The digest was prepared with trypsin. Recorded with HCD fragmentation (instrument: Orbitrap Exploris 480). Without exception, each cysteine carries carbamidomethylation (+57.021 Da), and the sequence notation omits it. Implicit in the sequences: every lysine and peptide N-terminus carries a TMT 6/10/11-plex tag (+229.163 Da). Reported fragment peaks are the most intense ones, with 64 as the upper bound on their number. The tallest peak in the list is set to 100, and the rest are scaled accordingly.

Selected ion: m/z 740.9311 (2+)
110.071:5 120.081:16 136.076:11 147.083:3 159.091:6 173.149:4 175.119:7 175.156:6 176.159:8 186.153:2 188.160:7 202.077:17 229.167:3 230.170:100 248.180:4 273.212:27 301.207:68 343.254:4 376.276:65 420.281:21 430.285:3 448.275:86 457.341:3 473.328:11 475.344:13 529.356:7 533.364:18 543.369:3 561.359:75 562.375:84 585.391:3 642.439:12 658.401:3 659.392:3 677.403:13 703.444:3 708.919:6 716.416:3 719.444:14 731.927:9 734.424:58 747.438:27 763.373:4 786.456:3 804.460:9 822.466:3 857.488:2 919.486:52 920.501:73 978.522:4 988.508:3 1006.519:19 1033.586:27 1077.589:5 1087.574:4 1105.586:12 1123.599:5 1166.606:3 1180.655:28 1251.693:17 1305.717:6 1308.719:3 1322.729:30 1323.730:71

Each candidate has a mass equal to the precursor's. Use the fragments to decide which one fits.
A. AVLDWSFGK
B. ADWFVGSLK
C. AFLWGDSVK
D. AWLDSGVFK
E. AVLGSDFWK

Chosen: C (AFLWGDSVK).

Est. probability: 0.99
Peak assignments:
* 376.28 = y1
* 475.34 = y2
* 562.38 = y3
* 677.40 = y4
* 734.42 = y5
* 920.50 = y6
* 1033.59 = y7
* 1180.66 = y8
* 301.21 = b1
* 448.28 = b2
* 561.36 = b3
* 747.44 = b4
* 804.46 = b5
* 919.49 = b6
* 1006.52 = b7
* 1105.59 = b8
* 659.39 = y4-18
* 716.42 = y5-18
* 786.46 = b5-18
* 988.51 = b7-18
* 1087.57 = b8-18
* 273.21 = a1
* 420.28 = a2
* 533.36 = a3
* 719.44 = a4
* 978.52 = a7
* 1077.59 = a8
* 731.93 = parent-18^2+
* 120.08 = imm F
* 159.09 = imm W
* 230.17 = cleaved tag